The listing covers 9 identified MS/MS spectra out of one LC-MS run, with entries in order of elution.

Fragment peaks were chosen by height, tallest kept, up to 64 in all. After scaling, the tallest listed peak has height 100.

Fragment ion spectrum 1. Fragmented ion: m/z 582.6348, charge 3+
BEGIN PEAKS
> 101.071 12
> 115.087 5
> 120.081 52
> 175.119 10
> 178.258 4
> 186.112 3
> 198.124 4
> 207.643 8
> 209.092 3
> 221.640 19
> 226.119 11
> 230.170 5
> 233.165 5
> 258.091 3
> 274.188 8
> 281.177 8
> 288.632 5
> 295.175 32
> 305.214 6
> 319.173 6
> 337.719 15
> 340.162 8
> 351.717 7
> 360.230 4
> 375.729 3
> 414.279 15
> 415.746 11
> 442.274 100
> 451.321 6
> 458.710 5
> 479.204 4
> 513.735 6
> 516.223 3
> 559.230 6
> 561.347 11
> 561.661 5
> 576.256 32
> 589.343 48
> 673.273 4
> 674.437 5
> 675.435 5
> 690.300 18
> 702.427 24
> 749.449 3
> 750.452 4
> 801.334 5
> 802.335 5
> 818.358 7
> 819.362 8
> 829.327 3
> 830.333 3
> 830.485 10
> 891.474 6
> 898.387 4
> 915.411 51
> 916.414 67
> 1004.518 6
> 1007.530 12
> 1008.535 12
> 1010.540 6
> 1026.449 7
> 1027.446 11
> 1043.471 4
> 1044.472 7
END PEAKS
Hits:
#1 (tmtpro)-HFIQPQNPC(cam)GSR at M+1 (confidence 0.99)
Interpreted peaks:
442.274 → b1
916.414 → y8 isotope
120.081 → immonium F
915.411 → y8
589.343 → b2
295.175 → b2++
576.256 → y5
702.427 → b3
221.640 → b1++
690.300 → y6
414.279 → a1
101.071 → immonium Q
561.347 → a2
415.746 → b4++
1027.446 → y9-NH3 isotope
226.119 → internal QP
830.485 → b4
175.119 → y1
819.362 → y7 isotope
340.162 → internal PQN
351.717 → b3++
1044.472 → y9 isotope
818.358 → y7
1026.449 → y9-NH3
559.230 → y5-NH3
305.214 → tag ion
319.173 → y3
802.335 → y7-NH3 isotope
801.334 → y7-NH3
675.435 → a3 isotope
288.632 → y5++
674.437 → a3
673.273 → y6-NH3
1043.471 → y9
479.204 → y4
898.387 → y8-NH3
198.124 → internal QP-CO
258.091 → internal PC(cam)

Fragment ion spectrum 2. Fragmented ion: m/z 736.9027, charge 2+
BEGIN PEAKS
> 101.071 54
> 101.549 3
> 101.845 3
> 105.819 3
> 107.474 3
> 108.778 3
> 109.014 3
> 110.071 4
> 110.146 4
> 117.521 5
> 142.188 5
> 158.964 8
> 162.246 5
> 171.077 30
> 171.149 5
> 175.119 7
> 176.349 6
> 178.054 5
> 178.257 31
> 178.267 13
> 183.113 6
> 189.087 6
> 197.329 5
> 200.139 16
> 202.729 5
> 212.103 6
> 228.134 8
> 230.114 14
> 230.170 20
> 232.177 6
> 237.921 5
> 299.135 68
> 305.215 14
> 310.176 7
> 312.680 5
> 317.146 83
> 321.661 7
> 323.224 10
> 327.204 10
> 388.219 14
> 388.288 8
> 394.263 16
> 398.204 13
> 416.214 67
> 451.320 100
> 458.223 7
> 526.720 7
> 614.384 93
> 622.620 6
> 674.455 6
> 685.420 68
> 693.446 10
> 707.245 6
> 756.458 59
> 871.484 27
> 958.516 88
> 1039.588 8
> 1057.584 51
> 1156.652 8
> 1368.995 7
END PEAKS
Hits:
#1 STQVVSDAAYK(tmtpro) (confidence 0.99)
Interpreted peaks:
451.320 → y1
614.384 → y2
958.516 → y6
317.146 → b3
299.135 → b3-H2O
685.420 → y3
416.214 → b4
756.458 → y4
101.071 → immonium Q
1057.584 → y7
171.077 → b2-H2O
871.484 → y5
200.139 → internal QV-CO
230.114 → internal TQ
305.215 → tag ion
388.219 → a4
398.204 → b4-H2O
327.204 → internal QVV
1156.652 → y8
228.134 → internal QV
212.103 → internal TQ-H2O
189.087 → b2

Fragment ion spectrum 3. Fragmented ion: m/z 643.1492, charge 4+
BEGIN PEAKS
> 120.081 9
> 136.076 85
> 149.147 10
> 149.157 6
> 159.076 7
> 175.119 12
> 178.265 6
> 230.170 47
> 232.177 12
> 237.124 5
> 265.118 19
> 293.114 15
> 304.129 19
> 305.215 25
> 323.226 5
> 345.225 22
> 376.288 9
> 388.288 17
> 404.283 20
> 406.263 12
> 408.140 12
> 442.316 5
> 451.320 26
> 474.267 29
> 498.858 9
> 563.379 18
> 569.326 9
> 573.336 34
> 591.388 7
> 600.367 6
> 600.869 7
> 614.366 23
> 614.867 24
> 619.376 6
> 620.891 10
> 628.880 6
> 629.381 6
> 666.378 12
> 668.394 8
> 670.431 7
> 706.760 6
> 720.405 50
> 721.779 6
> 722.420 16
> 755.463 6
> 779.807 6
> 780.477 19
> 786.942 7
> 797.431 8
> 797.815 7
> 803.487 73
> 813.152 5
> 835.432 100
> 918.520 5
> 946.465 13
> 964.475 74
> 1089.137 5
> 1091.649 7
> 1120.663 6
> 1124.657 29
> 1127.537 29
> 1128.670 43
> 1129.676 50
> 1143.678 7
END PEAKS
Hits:
#1 (tmtpro)-TYVEK(tmtpro)VDELK(tmtpro)K(tmtpro) at M+1 (confidence 0.99)
Interpreted peaks:
136.076 → immonium Y
451.320 → y1
305.215 → tag ion
563.379 → y4++
722.420 → b7++
406.263 → b1
620.891 → y5++
569.326 → b2
498.858 → y3++
668.394 → b3
797.431 → b4
591.388 → y7+++
786.942 → b8++
670.431 → y6++
721.779 → y10+++
706.760 → b10+++
442.316 → y2++

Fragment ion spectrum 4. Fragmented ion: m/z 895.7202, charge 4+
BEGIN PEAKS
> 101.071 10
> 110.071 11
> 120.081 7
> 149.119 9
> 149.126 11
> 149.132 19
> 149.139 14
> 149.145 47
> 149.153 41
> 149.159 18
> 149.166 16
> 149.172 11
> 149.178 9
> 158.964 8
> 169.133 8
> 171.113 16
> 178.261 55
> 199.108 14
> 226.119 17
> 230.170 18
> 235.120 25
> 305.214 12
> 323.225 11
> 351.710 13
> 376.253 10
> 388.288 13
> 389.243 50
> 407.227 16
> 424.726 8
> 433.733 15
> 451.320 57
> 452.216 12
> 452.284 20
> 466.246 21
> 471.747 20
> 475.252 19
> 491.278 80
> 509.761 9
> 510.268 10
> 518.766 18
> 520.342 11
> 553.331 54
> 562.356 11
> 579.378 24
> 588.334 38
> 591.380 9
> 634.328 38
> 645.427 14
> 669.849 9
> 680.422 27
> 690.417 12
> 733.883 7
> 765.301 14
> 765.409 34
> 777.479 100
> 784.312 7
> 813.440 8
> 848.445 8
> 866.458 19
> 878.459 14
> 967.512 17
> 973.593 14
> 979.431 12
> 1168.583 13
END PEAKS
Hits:
#1 (tmtpro)-FTPDTTSNVAAGMLIPHTC(cam)ADTPVPTQK(tmtpro) at M+1 (confidence 0.90)
Interpreted peaks:
777.479 → y4
451.320 → y1
553.331 → b2
389.243 → y4++
765.409 → b4
680.422 → y3
579.378 → y2
452.284 → b1
866.458 → b5
967.512 → b6
878.459 → y13++
973.593 → y6
1168.583 → b8
305.214 → tag ion
562.356 → y2-NH3
110.071 → immonium H
101.071 → immonium Q
848.445 → b5-H2O
120.081 → immonium F

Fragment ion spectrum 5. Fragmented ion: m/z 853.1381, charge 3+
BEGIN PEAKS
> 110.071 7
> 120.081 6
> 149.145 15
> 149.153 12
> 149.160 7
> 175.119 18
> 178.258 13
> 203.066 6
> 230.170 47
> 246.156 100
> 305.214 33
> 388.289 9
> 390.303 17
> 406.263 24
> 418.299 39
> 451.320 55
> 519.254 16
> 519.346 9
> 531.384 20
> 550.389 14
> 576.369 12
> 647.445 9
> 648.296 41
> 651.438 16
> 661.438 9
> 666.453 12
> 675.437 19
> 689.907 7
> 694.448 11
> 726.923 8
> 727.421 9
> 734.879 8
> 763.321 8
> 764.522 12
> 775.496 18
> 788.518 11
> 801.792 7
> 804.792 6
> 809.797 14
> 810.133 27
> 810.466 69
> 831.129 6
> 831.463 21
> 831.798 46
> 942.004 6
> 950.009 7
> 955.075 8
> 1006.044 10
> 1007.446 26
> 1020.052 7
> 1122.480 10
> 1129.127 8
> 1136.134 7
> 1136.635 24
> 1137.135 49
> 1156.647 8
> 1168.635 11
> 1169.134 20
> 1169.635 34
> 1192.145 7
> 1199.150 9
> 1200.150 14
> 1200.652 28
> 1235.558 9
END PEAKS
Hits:
#1 (tmtpro)-TIGVITK(tmtpro)LDLMDEGTDAR at M+1 (confidence 0.90)
Interpreted peaks:
246.156 → y2
648.296 → y6
305.214 → tag ion
1007.446 → y9
406.263 → b1
675.437 → b4
775.496 → b9++
175.119 → y1
519.254 → y5
576.369 → b3
788.518 → b5
1122.480 → y10
519.346 → b2
647.445 → a4
1235.558 → y11
661.438 → b7++
763.321 → y7
955.075 → b12++

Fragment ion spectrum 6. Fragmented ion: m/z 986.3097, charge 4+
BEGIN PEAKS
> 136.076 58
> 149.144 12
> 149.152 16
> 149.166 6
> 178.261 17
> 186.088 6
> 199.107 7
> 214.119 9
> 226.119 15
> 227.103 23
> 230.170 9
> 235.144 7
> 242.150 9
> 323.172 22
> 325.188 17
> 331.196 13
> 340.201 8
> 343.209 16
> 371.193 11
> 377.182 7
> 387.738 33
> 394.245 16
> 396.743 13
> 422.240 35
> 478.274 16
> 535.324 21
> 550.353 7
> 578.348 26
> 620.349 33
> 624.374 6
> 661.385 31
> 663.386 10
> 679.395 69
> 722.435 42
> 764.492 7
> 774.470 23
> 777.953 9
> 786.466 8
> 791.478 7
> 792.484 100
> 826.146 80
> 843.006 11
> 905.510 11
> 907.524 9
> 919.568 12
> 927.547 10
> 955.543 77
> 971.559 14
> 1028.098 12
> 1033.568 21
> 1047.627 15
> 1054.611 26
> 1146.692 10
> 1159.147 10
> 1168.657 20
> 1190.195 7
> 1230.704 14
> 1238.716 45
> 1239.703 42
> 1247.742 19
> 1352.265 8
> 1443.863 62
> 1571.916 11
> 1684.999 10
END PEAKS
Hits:
#1 (tmtpro)-SSVTLYVNAPEPPQVLQELQPVTVQSGK(tmtpro)PAR at M+1 (confidence 0.99)
Interpreted peaks:
792.484 → b5
826.146 → y20+++
955.543 → b6
679.395 → b4
1443.863 → y11
136.076 → immonium Y
1238.716 → y20++
1239.703 → b9
722.435 → y11++
422.240 → internal PPQV
661.385 → b4-H2O
578.348 → b3
1054.611 → b7
774.470 → b5-H2O
227.103 → internal PE
323.172 → internal PPQ
535.324 → internal PPQVL
1168.657 → b8
1247.742 → y9
325.188 → internal PQV
343.209 → y3
226.119 → internal PQ
1047.627 → y7
971.559 → y15++
1230.704 → y9-NH3
1028.098 → y16++
919.568 → y6
1571.916 → y12
371.193 → internal LQE
843.006 → y13++
927.547 → a6
1684.999 → y13
663.386 → internal PPQVLQ
1146.692 → y8
907.524 → y14++
242.150 → internal LQ
777.953 → y12-NH3++
214.119 → internal VN
786.466 → y12++
377.182 → internal YVN
1190.195 → y19++
199.107 → internal PE-CO
550.353 → a3
186.088 → internal NA
624.374 → y9++

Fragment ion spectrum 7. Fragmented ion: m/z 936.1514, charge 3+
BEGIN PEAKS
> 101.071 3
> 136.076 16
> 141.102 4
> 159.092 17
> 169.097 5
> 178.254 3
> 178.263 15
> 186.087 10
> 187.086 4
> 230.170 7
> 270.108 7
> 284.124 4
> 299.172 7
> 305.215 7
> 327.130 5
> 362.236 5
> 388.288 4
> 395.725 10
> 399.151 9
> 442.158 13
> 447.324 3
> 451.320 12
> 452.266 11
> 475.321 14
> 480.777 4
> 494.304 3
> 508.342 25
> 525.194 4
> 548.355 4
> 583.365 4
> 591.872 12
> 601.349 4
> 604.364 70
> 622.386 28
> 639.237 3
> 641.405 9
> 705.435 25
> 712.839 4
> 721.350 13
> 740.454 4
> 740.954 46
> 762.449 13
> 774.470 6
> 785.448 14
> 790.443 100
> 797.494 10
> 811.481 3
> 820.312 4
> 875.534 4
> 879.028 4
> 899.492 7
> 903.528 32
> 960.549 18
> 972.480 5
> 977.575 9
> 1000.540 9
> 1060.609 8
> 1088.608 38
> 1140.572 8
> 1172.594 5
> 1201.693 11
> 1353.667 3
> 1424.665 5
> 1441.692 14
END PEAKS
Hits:
#1 (tmtpro)-GLEWIGQIYPGDGDTNYNGK(tmtpro) at M+1 (confidence 0.99)
Interpreted peaks:
790.443 → b4
604.364 → b3
1088.608 → b7
903.528 → b5
622.386 → y3
508.342 → y2
960.549 → b6
159.092 → immonium W
136.076 → immonium Y
475.321 → b2
785.448 → y4
1441.692 → y11
721.350 → y11++
762.449 → a4
442.158 → internal PGDGD
451.320 → y1
1201.693 → b8
186.087 → internal GQ
1000.540 → y6
1060.609 → a7
899.492 → y5
299.172 → internal IGQ
305.215 → tag ion
270.108 → internal PGD
362.236 → b1
1172.594 → y8
327.130 → internal PGDG
1424.665 → y11-NH3
875.534 → a5
712.839 → y11-NH3++
101.071 → immonium Q
447.324 → a2

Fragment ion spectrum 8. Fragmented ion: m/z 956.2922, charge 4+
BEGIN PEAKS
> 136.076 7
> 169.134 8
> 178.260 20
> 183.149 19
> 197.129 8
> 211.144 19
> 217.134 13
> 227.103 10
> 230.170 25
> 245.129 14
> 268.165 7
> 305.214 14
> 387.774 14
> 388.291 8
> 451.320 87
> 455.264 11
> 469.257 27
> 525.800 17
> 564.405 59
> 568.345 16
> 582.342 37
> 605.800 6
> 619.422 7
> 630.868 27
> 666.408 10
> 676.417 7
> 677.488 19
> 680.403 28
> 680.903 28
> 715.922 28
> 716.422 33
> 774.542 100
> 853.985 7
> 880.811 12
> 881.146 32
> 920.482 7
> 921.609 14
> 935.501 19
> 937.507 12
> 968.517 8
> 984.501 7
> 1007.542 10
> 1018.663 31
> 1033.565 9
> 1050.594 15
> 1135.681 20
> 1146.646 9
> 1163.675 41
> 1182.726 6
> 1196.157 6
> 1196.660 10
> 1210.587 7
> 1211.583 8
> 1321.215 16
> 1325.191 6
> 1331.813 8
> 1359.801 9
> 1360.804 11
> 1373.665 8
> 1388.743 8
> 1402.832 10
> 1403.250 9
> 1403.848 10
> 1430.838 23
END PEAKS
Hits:
#1 (tmtpro)-FAREEIIPVAPEYDK(tmtpro)SGEYPFPLIK(tmtpro) at M+1 (confidence 0.99)
Interpreted peaks:
774.542 → y4
451.320 → y1
564.405 → y2
1163.675 → b7
582.342 → b7++
716.422 → b10++ isotope
881.146 → b18+++ isotope
1018.663 → y6
715.922 → b10++
680.403 → b9++
680.903 → b9++ isotope
469.257 → b5++
630.868 → b8++
1430.838 → b10
1135.681 → a7
211.144 → internal IP
677.488 → y3
183.149 → internal IP-CO
525.800 → b6++
1321.215 → y18-NH3++
1050.594 → b6
387.774 → y4++
921.609 → y5
305.214 → tag ion
245.129 → internal PF
217.134 → internal PF-CO
880.811 → b18+++
937.507 → b5
1360.804 → b9 isotope
455.264 → internal PFPL
227.103 → internal PE
1196.660 → y15++ isotope
1402.832 → a10
1359.801 → b9
1146.646 → b7-NH3
1033.565 → b6-NH3
197.129 → internal PV
169.134 → internal PV-CO
920.482 → b5-NH3
268.165 → internal PVA
136.076 → immonium Y
1196.157 → y15++

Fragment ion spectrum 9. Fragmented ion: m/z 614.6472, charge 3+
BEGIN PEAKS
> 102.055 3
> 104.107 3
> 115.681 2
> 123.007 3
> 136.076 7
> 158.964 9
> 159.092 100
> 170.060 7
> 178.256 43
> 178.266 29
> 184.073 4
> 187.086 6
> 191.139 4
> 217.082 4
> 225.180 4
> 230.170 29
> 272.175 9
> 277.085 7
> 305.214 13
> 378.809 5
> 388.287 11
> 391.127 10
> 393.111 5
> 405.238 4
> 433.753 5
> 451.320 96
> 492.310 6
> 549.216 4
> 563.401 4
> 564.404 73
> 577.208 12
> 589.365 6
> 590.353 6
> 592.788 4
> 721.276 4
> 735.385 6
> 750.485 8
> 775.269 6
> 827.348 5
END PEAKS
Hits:
#1 M(ox)ENWLSEWWLK(tmtpro) (confidence 0.99)
Interpreted peaks:
159.092 → immonium W
451.320 → y1
564.404 → y2
305.214 → tag ion
577.208 → b4
391.127 → b3
750.485 → y3
277.085 → b2
549.216 → a4
217.082 → internal SE
102.055 → immonium E

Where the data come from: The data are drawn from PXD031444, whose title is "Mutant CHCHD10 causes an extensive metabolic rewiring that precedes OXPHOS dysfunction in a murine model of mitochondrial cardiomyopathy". The analysed material came from Mus musculus. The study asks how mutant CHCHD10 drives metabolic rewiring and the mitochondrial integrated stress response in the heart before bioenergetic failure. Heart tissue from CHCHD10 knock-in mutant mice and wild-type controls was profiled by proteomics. Conditions of this sample: material: heart. Cleaved with trypsin. The instrument in this experiment was Orbitrap Fusion Lumos; ions were fragmented by HCD.